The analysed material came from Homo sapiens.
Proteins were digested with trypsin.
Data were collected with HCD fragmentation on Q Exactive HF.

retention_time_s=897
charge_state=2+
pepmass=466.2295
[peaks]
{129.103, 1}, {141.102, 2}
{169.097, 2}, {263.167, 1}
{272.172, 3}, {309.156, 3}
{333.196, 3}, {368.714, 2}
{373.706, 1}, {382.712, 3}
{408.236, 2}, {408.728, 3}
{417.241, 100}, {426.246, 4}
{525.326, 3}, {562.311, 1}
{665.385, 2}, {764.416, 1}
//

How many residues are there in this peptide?
8 residues long.

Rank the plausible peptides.
PAAS[+79.9663]PRPR, probability 0.99

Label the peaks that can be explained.
precursor-98^2+ (417.241), y6-98^2+ (333.196), y4 (525.326), y2 (272.172), b4-98 (309.156), a2 (141.102), b2 (169.097), y7-98^2+ (368.714), y6-98 (665.385), y4^2+ (263.167), b6-98 (562.311)

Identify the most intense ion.
Peak m/z 417.241 -> precursor-98^2+: the whole peptide after loss of phosphoric acid.

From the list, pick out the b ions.
b2.

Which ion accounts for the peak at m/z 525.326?
Identity of m/z 525.326: y4 - the last 4 residues (PRPR), charge 1+.

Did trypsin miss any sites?
None were missed.